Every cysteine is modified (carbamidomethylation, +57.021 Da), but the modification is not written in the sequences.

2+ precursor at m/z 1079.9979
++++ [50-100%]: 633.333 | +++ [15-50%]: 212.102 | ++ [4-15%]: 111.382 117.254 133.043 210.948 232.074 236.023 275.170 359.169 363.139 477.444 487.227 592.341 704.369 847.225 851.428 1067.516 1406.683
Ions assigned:
* 275.170 = y2 +QK
* 633.333 = y5 +PNF
* 704.369 = y6 +A
* 1067.516 = y9 +TDF
* 212.102 = int PN
* 232.074 = int AC
* 359.169 = int PNF
* 487.227 = int PNFQ
* 133.043 = imm C(cam)
Candidates, best first:
1. AAACTTLGQM(ox)ATDFAPNFQK | 0.90
Molecular formula: C92H143N25O31S2; Precursor error: -0.5 ppm; Matched intensity: 69%; Backbone bonds with an ion: 4 of 19; Observed mass: 2157.981 Da

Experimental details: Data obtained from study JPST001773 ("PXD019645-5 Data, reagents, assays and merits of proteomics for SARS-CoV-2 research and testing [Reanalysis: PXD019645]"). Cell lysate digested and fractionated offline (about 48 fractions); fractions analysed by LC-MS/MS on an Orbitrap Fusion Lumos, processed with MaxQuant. The peptides come from proteins digested with trypsin. Mass spectrometer used: Orbitrap Fusion Lumos.